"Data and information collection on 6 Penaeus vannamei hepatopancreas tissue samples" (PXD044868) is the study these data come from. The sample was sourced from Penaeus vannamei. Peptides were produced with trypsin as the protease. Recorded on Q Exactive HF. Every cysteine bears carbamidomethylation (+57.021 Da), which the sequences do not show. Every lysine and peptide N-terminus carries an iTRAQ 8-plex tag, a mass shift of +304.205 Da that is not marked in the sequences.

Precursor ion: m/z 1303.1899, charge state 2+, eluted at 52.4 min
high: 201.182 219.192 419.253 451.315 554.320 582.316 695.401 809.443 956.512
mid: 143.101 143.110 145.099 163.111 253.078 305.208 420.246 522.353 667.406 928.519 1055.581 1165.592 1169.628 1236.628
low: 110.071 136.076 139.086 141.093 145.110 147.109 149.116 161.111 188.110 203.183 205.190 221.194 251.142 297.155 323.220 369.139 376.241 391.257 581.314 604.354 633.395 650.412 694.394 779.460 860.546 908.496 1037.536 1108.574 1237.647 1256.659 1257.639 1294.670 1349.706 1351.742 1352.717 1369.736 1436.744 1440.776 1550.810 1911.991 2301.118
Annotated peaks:
136.08	imm(Y)
391.26	a1+
419.25	b1+
451.32	y1+
522.35	y2+
554.32	a2+
582.32	b2+
650.41	y3+
667.41	a3+
695.40	b3+
779.46	y4+
809.44	b4+
908.50	y5+
928.52	a5+
956.51	b5+
1037.54	y6+
1055.58	b6+
1108.57	y7+
1165.59	y8+
1169.63	b7+
1236.63	y9+
1256.66	b8+
1294.67	prec-NH3++
1349.71	y10+
1351.74	b9-H2O+
1352.72	b9-NH3+
1369.74	b9+
1436.74	y11+
1440.78	b10+
1550.81	y12+
Top hit: NYINFVNSLAGAEEEQAK
Chance of being right: 99%
Other contenders: none found
Modified residues: only the fixed ones | Theoretical neutral mass: 2604.3645 Da | Bonds covered: 17 of 17 | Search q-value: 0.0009